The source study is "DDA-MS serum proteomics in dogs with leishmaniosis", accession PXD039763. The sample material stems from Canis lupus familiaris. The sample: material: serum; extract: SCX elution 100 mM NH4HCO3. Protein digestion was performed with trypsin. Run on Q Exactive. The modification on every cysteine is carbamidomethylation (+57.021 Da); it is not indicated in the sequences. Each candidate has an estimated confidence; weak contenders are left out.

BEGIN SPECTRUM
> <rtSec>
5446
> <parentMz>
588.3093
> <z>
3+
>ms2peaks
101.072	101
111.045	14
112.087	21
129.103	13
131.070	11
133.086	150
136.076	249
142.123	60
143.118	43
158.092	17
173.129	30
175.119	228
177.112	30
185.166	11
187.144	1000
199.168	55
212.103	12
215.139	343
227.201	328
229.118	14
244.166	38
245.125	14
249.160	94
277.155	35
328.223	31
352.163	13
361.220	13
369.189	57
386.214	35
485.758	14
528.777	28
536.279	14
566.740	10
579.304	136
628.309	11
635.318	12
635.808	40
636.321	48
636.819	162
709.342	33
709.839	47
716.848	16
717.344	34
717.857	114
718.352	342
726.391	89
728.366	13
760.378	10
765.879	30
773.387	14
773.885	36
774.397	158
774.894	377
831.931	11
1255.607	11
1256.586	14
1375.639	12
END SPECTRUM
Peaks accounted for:
ion	m/z
y1 +R	175.119
y12^2	636.819
y13^2 +Y	718.352
y14^2 +I	774.894
b2 +TL	215.139
b3 +I	328.223
y1-17	158.092
y3-18	369.189
y12-17	1255.607
y12-17^2	628.309
y13-18^2	709.342
y13-17^2	709.839
a2	187.144
int. IY-28	249.160
int. IY	277.155
R-17 immonium	112.087
Y immonium	136.076
First choice: TLIYSTSNRPSGVPDR (90%)
Error: +2.9 ppm | Bond coverage: 4 of 15 | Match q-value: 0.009 | Source protein: Ig-like domain-containing protein (A0A8I3SBH7) | Position in protein: 68-83 | Organism: Canis lupus | Precursor neutral mass: 1761.906 Da